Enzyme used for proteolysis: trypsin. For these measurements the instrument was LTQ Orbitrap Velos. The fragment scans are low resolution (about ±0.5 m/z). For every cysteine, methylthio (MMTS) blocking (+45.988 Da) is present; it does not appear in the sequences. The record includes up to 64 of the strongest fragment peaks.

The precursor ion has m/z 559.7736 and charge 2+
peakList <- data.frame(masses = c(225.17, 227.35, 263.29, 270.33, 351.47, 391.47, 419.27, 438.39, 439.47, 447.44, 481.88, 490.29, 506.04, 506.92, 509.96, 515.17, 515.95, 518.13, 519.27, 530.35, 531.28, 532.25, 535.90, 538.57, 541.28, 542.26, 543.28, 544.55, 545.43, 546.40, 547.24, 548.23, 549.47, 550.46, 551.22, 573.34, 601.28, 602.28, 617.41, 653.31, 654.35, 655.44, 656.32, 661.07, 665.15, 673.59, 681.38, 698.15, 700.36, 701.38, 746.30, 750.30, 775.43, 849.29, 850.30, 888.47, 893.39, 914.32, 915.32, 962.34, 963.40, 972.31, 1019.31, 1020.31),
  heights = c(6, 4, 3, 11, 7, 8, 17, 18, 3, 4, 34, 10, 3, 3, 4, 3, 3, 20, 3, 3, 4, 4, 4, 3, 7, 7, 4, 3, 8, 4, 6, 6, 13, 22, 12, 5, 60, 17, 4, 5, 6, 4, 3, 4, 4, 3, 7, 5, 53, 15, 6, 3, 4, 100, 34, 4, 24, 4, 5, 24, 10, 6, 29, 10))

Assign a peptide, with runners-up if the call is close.
VGLCVYSGFK, almost certain, 99%

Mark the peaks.
849.29 y7; 601.28 y5; 700.36 y6; 850.30 y7 isotope; 481.88 y8²⁺; 1019.31 y9; 962.34 y8; 518.13 b5; 438.39 y4; 602.28 y5 isotope; 419.27 b4; 701.38 y6 isotope; 270.33 b3; 490.29 a5; 1020.31 y9 isotope; 963.40 y8 isotope; 681.38 b6; 972.31 b9; 653.31 a6; 519.27 b5 isotope; 439.47 y4 isotope; 750.30 b7-H2O

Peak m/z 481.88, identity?
Assignment for m/z 481.88: y8²⁺, i.e. the last 8 residues (LCVYSGFK), charge 2+.

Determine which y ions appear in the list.
y4, y5, y6, y7, y8 and y9.

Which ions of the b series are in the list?
b3, b4, b5, b6 and b9.